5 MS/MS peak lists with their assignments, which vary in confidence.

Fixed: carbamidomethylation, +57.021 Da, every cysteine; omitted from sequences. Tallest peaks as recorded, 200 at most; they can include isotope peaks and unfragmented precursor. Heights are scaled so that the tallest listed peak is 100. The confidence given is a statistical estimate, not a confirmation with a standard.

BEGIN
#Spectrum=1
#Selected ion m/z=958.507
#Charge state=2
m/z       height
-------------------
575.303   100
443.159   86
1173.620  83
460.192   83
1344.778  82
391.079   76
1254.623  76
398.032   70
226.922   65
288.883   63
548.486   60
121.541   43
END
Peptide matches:
1. QMAEIAVDAILSVADLEK | 60%
Annotated peaks:
  443.159 b4-NH3
  460.192 b4
  575.303 y5
  1173.620 y11

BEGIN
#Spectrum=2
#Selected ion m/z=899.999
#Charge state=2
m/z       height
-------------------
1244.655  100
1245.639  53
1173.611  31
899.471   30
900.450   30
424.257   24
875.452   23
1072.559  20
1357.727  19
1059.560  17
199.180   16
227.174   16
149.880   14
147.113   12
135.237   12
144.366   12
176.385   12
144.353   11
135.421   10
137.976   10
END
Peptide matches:
1. ILNTIANAIDNKEELK | 90%
Formula: C78H135N21O27
From protein: Sorting nexin-29-like (LOC113504556, A0A7E5WPR7)
Annotated peaks:
  147.113 y1
  199.180 a2
  227.174 b2
  424.257 b4-H2O
  875.452 y7
  1059.560 y9
  1173.611 y10
  1244.655 y11
  1357.727 y12

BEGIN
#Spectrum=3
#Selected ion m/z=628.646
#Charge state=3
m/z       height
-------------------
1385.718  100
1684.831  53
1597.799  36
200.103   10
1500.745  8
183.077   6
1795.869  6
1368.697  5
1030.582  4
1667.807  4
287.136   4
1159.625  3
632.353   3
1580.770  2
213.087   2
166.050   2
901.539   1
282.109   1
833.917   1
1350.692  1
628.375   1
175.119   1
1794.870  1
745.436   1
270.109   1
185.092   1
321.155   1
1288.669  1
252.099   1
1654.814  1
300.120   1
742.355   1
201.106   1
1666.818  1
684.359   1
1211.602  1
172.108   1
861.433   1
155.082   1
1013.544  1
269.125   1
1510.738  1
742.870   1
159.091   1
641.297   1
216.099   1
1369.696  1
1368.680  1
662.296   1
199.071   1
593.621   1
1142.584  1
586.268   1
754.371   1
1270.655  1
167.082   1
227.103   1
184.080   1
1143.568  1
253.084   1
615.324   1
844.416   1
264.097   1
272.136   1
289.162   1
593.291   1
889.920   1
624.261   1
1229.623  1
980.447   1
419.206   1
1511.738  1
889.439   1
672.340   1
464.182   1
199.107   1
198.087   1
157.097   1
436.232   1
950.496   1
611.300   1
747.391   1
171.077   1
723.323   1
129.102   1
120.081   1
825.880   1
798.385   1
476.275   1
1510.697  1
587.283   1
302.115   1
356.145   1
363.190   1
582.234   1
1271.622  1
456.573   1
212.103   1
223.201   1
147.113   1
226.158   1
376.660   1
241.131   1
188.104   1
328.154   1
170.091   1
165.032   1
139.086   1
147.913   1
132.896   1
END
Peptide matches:
1. AQSPDPEEERLPVFNR | 99%
Formula: C81H126N24O28
From protein: Protein TIS11 isoform X1 (LOC113496199, A0A7E5VS77)
Annotated peaks:
  120.081 Imm-F
  157.097 internal SP-CO
  167.082 internal SP-H2O
  172.108 a2
  175.119 y1
  183.077 b2-NH3
  184.080 b2-NH3 M+1
  185.092 internal SP
  188.104 internal QS-CO
  198.087 internal QS-H2O
  199.107 internal PE-CO
  200.103 b2
  201.106 b2 M+1
  213.087 internal PD
  216.099 internal QS
  227.103 internal PE
  269.125 b3-H2O
  270.109 b3-NH3
  272.136 y2-NH3
  282.109 internal SPD-H2O
  287.136 b3
  289.162 y2
  300.120 internal SPD
  356.145 internal PEE
  419.206 y3-NH3
  436.232 y3
  615.324 y5-NH3
  632.353 y5
  684.359 y11-H2O++
  745.436 y6
  754.371 internal PEEERL
  798.385 b14++
  833.917 y14-H2O++
  901.539 y7
  1030.582 y8
  1159.625 y9
  1270.655 y10-H2O
  1288.669 y10
  1368.697 y11-NH3
  1369.696 y11-NH3 M+1
  1385.718 y11
  1500.745 y12
  1580.770 y13-NH3
  1597.799 y13
  1666.818 y14-H2O
  1667.807 y14-NH3
  1684.831 y14
  1794.870 y15-H2O
  1795.869 y15-NH3

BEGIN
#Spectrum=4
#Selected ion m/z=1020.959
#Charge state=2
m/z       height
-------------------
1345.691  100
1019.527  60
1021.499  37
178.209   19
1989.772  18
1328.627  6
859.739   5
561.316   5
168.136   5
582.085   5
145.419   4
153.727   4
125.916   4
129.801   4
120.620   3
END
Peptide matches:
1. GCDDTFPTQGSQVSLLCR | 60%
Annotated peaks:
  561.316 y4
  1345.691 y12

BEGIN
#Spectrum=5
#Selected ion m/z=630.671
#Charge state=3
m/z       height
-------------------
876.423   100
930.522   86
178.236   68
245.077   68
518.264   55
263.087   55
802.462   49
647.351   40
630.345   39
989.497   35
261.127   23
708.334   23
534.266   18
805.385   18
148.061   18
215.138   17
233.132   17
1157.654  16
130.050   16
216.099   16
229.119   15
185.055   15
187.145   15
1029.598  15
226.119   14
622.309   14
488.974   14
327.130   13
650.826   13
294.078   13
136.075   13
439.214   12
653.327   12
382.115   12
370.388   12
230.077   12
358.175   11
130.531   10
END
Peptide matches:
1. M(ox)LSAVSQQVQTIQEALK | 90%
Formula: C80H140N22O28S
Annotated peaks:
  233.132 a2
  261.127 b2
  518.264 b5
  802.462 y7
  930.522 y8
  1029.598 y9
  1157.654 y10

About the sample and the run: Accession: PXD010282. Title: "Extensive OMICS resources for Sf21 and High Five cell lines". Species listed for the study: Spodoptera frugiperda and Trichoplusia ni. The peptides come from proteins digested with trypsin. These are deconvoluted peaks, so an ion of higher charge, the precursor included, can appear at its 1+ m/z.